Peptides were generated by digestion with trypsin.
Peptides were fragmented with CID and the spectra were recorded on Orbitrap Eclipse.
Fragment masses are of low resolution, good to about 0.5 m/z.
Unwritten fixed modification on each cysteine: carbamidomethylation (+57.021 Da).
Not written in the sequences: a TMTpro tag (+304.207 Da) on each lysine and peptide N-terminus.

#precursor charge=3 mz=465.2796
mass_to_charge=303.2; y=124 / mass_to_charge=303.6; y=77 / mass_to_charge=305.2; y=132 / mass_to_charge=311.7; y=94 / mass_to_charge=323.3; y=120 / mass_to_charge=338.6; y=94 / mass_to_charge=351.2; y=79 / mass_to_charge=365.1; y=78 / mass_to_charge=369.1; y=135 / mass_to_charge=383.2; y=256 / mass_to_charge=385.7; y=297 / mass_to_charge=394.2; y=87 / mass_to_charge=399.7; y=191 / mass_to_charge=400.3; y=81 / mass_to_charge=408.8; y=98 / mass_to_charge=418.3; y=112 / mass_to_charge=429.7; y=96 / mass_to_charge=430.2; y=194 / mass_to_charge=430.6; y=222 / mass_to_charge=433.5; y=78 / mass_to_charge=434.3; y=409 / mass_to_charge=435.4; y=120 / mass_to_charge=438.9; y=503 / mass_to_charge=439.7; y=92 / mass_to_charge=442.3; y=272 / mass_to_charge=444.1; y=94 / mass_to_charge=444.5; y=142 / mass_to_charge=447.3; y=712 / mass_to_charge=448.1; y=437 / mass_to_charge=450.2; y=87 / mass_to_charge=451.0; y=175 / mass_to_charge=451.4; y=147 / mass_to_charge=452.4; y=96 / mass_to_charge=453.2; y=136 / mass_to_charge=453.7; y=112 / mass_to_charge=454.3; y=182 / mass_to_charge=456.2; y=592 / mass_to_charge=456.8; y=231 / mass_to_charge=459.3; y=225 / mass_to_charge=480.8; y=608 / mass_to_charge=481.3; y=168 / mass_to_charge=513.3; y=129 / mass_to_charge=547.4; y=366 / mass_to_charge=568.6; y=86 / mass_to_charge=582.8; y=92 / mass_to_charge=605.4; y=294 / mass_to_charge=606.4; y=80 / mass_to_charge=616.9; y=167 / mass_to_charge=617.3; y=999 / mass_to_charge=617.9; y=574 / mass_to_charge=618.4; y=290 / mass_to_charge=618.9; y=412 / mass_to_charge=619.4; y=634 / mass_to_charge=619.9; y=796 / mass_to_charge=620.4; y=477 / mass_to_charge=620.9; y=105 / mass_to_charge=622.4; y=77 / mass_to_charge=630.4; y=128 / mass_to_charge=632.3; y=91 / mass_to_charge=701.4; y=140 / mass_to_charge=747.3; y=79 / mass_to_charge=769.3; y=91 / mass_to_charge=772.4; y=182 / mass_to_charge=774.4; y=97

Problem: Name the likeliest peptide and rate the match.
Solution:
#1 EPVAAPRPPR [95%]

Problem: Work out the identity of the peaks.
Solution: y3 at 369.1 | y5 at 622.4 | y5++ at 311.7 | y9++ at 480.8 | b1 at 434.3 | b3 at 630.4 | b4 at 701.4 | b5 at 772.4 | b7++ or b2-H2O at 513.3

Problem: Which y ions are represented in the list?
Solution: y3, y5 and y9.

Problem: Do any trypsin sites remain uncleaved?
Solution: None present.

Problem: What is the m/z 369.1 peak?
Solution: The annotation at m/z 369.1 is y3, which stands for the last 3 residues (PPR), charge 1+.